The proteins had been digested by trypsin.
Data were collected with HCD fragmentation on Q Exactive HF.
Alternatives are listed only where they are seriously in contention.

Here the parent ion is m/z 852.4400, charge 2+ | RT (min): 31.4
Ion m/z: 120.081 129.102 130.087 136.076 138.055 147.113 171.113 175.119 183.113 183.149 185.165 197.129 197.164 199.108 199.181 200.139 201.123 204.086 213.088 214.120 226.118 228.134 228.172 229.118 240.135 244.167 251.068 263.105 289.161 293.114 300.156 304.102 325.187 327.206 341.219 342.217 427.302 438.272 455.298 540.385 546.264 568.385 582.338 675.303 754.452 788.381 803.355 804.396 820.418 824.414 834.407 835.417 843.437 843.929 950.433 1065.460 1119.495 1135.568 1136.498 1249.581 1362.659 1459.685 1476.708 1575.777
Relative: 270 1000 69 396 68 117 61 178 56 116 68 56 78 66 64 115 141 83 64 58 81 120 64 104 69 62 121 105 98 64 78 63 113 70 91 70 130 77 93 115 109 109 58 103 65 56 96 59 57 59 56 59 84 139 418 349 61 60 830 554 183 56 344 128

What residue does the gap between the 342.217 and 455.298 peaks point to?
Difference 113.081, in line with leucine or isoleucine (L/I) (residue mass 113.084).

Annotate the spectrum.
175.119 = y1 +R, 289.161 = y2 +N, 546.264 = y4 +QE, 675.303 = y5 +E, 803.355 = y6 +Q, 950.433 = y7 +F, 1065.460 = y8 +D, 1136.498 = y9 +A, 1249.581 = y10 +L, 1362.659 = y11 +L, 1476.708 = y12 +N, 1575.777 = y13 +V, 788.381 = y13++, 228.172 = b2 +KV, 342.217 = b3 +N, 455.298 = b4 +L, 568.385 = b5 +L, 754.452 = b7 +AD, 1459.685 = y12-NH3, 325.187 = b3-NH3, 438.272 = b4-NH3, 427.302 = a4, 540.385 = a5, 843.437 = prec-H2O++, 843.929 = prec-NH3++, 200.139 = int NL-CO, 214.120 = int VN, 228.134 = int NL, 263.105 = int DF, 300.156 = int LAD, 327.206 = int VNL, 341.219 = int NLL, 120.081 = imm(F)

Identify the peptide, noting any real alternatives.
KVNLLADFQEQENR (0.90); KVNILADFQEQENR (0.10)
The I/L forms fit the peaks equally well.